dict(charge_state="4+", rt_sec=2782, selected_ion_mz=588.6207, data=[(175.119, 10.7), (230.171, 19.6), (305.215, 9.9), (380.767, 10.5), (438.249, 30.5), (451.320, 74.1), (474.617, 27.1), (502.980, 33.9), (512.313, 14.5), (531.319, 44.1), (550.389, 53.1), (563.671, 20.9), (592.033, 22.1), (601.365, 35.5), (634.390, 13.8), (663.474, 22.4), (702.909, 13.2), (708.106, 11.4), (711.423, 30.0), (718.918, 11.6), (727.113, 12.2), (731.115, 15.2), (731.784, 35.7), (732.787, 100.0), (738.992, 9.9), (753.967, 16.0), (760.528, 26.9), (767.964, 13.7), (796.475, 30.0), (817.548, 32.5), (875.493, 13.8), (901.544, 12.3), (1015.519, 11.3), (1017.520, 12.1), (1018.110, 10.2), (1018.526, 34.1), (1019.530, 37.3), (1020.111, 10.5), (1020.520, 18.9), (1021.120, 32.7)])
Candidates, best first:
1. [+304.2071]-RAVEDK[+304.2071]NIGPLVK[+304.2071] (99%)
Theoretical neutral mass: 2350.4518 Da
Precursor error: +0.8 ppm
Share of listed intensity explained: 54%
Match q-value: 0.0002
Source protein: NADH-ubiquinone oxidoreductase 75 kDa subunit, mitochondrial (Ndufs1, Q91VD9)
Taxon: Mus musculus
Observed mass: 2350.454 Da
Stretches of unproven order: R1-D5, K6-N7
Marked peaks: intact tag at 305.215 | y4^2 at 380.767 | b5^2 at 438.249 | y1 at 451.320 | b7^3 at 474.617 | b8^3 at 512.313 | b9^3 at 531.319 | y2 at 550.389 | b10^3 at 563.671 | b11^3 at 601.365 | b12^3 at 634.390 | y3 at 663.474 | b7-17^2 at 702.909 | b7^2 at 711.423 | y8^2 at 738.992 | y4 at 760.528 | b8^2 at 767.964 | b9^2 at 796.475 | y5 at 817.548 | b5 at 875.493 | b11^2 at 901.544

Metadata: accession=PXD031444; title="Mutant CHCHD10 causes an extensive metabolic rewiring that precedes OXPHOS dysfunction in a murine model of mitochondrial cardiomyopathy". Sample origin: Mus musculus. Sample details: material: heart. Digestion: trypsin. Instrument = Orbitrap Fusion Lumos; fragmentation = HCD.